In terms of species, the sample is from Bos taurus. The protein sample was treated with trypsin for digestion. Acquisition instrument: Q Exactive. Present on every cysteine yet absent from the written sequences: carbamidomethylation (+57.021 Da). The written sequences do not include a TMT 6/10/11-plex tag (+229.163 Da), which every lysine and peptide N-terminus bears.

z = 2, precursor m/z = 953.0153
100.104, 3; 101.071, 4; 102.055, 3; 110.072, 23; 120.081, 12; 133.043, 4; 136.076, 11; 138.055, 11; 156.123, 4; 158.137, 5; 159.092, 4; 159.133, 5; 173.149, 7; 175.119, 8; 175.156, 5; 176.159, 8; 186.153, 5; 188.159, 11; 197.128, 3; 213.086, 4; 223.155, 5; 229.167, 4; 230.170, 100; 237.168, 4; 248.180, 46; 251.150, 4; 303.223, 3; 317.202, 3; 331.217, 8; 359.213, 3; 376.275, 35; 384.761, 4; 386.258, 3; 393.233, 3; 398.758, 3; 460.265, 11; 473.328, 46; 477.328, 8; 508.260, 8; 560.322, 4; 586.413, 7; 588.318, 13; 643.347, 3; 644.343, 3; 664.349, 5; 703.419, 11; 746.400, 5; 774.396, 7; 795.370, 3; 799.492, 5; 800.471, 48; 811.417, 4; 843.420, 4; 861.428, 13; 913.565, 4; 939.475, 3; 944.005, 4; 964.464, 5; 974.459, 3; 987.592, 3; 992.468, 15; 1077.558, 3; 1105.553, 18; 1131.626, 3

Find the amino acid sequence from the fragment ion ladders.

The precursor is at m/z 953.0153, its charge is 2+, and its neutral mass is 1904.016 Da.

The y series is read from the C-terminus and starts from water plus a proton (19.018):
y1 376.275: +357.257 = K(+229.16)
y2 477.328: +101.053 = T
y4 703.419: +226.091 = maybe E + P; order not shown
y5 800.471: +97.052 = P
y 1131.626: +331.155 = a stretch of undetermined residues
Subtract the last y ion from the whole peptide (MH+): 773.40 = a stretch of undetermined residues

b series, reading in from the N-terminus, initial value a proton (1.007):
b1 331.217: +330.210 = T with the terminal +229.16
b3 588.318: +257.101 = maybe A + W, or C(+57.02) + P, or E + Q; order not shown
b4 774.396: +186.078 = W
b5 861.428: +87.032 = S
b6 992.468: +131.040 = M
b7 1105.553: +113.085 = L/I

That gives T(257.101 Da)WSMLP(226.091 Da)TK; these steps do not settle the rest. I and L are not distinguished.

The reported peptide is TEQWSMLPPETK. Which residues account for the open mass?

257.101 = EQ (calculated 257.101)
226.091 = PE (calculated 226.095)
The whole peptide comes to 1904.012 Da, against 1904.016 measured.

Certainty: confident
Fragment matches:
ion	m/z
cleaved tag	230.17
y5	800.47
y1	376.28
b7	1105.55
b6	992.47
b3	588.32
b5	861.43
y4	703.42
b1	331.22
y2	477.33
b4	774.40
a4	746.40
immonium Q	101.07
parent-H2O++	944.01
immonium W	159.09
b5-H2O	843.42
a3	560.32
b6-H2O	974.46
a1	303.22
y8	1131.63
a7	1077.56
immonium E	102.06